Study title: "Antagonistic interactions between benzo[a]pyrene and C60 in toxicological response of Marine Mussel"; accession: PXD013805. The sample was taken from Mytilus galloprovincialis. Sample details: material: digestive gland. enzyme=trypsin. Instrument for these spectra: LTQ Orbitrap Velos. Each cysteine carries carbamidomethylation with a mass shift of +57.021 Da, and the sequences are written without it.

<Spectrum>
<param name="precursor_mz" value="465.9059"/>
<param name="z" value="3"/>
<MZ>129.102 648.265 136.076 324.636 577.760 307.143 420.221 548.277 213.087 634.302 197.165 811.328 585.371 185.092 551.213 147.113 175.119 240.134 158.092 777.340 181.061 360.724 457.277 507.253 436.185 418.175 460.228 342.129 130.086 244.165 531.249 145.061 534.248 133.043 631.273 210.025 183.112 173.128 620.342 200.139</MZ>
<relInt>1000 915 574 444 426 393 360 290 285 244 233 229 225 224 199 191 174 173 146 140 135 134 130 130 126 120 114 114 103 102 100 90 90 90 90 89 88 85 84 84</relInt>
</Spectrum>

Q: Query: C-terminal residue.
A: Lysine (K)

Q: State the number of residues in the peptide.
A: 12 residues in total.

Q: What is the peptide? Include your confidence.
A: KLSGAKYPDECK (99%)

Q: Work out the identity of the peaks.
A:
m/z 129.102: y1-H2O+
m/z 130.086: y1-NH3+
m/z 133.043: C(cam) immonium
m/z 136.076: Y immonium
m/z 145.061: internal-SG
m/z 147.113: y1+
m/z 185.092: internal-PD-CO
m/z 200.139: internal-AK
m/z 213.087: internal-PD
m/z 307.143: y2+
m/z 324.636: y5++
m/z 342.129: internal-PDE
m/z 418.175: y3-H2O+
m/z 420.221: internal-GAKY
m/z 436.185: y3+
m/z 457.277: b5+
m/z 460.228: p-NH3+++
m/z 534.248: y9++
m/z 551.213: y4+
m/z 577.760: y10++
m/z 585.371: b6+
m/z 634.302: y11++
m/z 648.265: y5+
m/z 811.328: y6+